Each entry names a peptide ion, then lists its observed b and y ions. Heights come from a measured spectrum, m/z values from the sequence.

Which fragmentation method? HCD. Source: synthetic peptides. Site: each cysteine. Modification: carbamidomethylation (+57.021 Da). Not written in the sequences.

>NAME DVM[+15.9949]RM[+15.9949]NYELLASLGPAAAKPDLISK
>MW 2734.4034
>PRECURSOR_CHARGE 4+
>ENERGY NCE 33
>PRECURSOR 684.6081
147.113 200 y1
215.103 70 b2
234.145 430 y2
347.229 90 y3
390.162 60 b6^2
436.266 20 y8^2
460.313 100 y4
471.694 220 b7^2
471.785 40 y9^2
518.239 40 b4
536.215 290 b8^2
555.830 440 y11^2
575.340 40 y5
584.340 739 y12^2
592.757 190 b9^2
640.882 180 y13^2
649.299 70 b10^2
665.275 40 b5
672.393 410 y6
684.398 999 y14^2
719.917 420 y15^2
776.459 180 y16^2
779.317 220 b6
800.488 200 y7
833.001 60 y17^2
871.525 270 y8
942.381 80 b7
942.562 150 y9
1013.599 80 y10
1071.423 390 b8
1110.652 200 y11
1167.673 260 y12
1184.507 260 b9
1297.592 30 b10
$$$$

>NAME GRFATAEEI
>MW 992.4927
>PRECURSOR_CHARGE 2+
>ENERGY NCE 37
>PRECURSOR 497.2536
132.102 719 y1
214.130 90 b2
361.198 40 b3
432.235 80 b4
533.283 220 b5
604.320 480 b6
733.363 999 b7
862.405 380 b8
$$$$

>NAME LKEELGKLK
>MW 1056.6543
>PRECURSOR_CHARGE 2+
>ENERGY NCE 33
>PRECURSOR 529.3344
147.113 180 y1
242.186 200 b2
260.197 110 y2
371.229 100 b3
388.292 40 y3
399.740 30 b7^2
445.313 160 y4
472.792 460 y8^2
500.271 50 b4
558.397 180 y5
613.356 30 b5
670.377 150 b6
687.440 230 y6
798.472 260 b7
816.483 999 y7
911.556 60 b8
944.578 100 y8
$$$$

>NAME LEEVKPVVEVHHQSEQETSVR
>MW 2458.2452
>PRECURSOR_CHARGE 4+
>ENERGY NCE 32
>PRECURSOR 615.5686
175.119 300 y1
231.637 60 y4^2
243.134 719 b2
274.187 110 y2
360.188 30 y6^2
361.219 330 y3
372.177 290 b3
462.267 749 y4
471.245 130 b4
537.954 70 b14^3
580.969 60 b15^3
591.310 579 y5
599.340 30 b5
600.784 280 y10^2
620.978 130 y16^3
623.655 140 b16^3
630.353 30 b11^2
663.676 180 y17^3
666.669 50 b17^3
669.313 210 y11^2
696.699 30 y18^3
698.883 70 b12^2
700.352 50 b18^3
718.847 160 y12^2
719.368 470 y6
739.713 160 y19^3
762.912 80 b13^2
782.728 350 y20^3
795.461 100 b7
806.428 80 b14^2
832.903 210 y14^2
848.411 60 y7
870.949 160 b15^2
882.437 100 y15^2
894.529 40 b8
930.964 999 y16^2
934.979 80 b16^2
935.443 260 y8
995.011 70 y17^2
999.500 40 b17^2
1023.572 40 b9
1063.501 140 y9
1200.560 140 y10
1259.699 40 b11
1337.619 30 y11
$$$$

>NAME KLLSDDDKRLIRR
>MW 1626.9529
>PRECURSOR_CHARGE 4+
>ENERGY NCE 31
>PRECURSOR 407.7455
175.119 220 y1
242.186 20 b2
281.200 999 y6^3
319.542 200 y7^3
355.270 20 b3
357.248 10 y5^2
357.884 160 y8^3
396.227 30 y9^3
421.296 230 y6^2
425.237 240 y10^3
462.932 420 y11^3
478.809 120 y7^2
500.627 160 y12^3
536.323 120 y8^2
557.329 20 b5
593.836 120 y9^2
637.352 719 y10^2
672.356 20 b6
693.894 190 y11^2
787.383 50 b7
$$$$

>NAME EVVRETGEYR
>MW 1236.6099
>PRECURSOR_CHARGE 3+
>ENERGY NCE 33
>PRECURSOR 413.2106
175.119 350 y1
229.118 20 b2
338.182 999 y2
455.723 509 y7^2
467.225 150 y3
484.288 20 b4
505.257 809 y8^2
524.246 709 y4
554.791 120 y9^2
613.330 10 b5
625.294 170 y5
754.337 180 y6
771.400 20 b7
$$$$

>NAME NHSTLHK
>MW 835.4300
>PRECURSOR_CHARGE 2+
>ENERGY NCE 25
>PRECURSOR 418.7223
147.113 749 y1
252.109 869 b2
284.172 539 y2
345.670 180 b6^2
361.701 689 y6^2
498.303 70 y4
553.273 90 b5
585.336 999 y5
690.332 270 b6
$$$$

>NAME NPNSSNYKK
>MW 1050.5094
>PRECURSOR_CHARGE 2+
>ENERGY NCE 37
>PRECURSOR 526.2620
147.113 819 y1
212.103 569 b2
275.208 280 y2
326.146 60 b3
363.693 40 y6^2
420.714 70 y7^2
438.271 170 y3
469.241 999 y8^2
500.210 70 b5
552.314 160 y4
639.346 290 y5
726.378 819 y6
840.421 779 y7
937.474 210 y8
$$$$

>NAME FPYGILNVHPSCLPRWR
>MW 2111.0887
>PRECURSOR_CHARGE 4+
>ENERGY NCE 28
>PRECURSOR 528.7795
175.119 33 y1
245.128 164 b2
357.855 33 y8^3
403.542 82 y9^3
408.192 33 b3
436.565 33 y10^3
474.579 49 y11^3
487.753 49 y7^2
512.273 279 y12^3
521.279 49 b9^2
536.279 999 y8^2
549.968 98 y13^3
568.975 639 y14^3
604.809 377 y9^2
614.352 16 y4
623.330 786 y15^3
654.343 164 y10^2
655.681 328 y16^3
711.365 344 y11^2
767.907 295 y12^2
805.424 33 b7
824.449 33 y13^2
852.959 131 y14^2
904.493 33 b8
934.491 33 y15^2
$$$$

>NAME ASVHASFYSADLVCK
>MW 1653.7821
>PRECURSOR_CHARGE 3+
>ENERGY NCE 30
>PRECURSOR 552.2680
136.075 999 Imm-Y
147.113 80 y1
159.076 140 b2
260.152 20 y4^2
307.143 639 y2
350.674 10 b7^2
395.204 120 b4
396.700 30 y7^2
406.212 360 y3
432.206 20 b8^2
466.241 150 b5
475.722 50 b9^2
519.296 290 y4
553.273 200 b6
568.754 20 b11^2
634.323 659 y5
700.341 330 b7
705.360 410 y6
792.392 619 y7
863.405 180 b8
950.437 50 b9
955.455 40 y8
1136.501 70 b11
$$$$

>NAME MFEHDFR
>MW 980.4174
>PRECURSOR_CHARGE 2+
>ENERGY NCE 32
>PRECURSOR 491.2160
175.119 150 y1
279.116 150 b2
287.640 320 y4^2
322.187 999 y2
352.162 90 y5^2
425.696 330 y6^2
437.214 230 y3
545.218 20 b4
574.273 480 y4
660.245 100 b5
703.316 689 y5
850.384 440 y6
$$$$

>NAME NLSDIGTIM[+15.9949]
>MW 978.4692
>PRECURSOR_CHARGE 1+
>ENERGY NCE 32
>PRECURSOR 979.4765
166.053 629 y1
228.134 769 b2
279.137 659 y2
315.166 100 b3
380.185 120 y3
430.193 999 b4
437.206 180 y4
543.277 250 b5
550.291 170 y5
600.299 100 b6
665.317 140 y6
701.346 200 b7
752.349 50 y7
814.430 40 b8
$$$$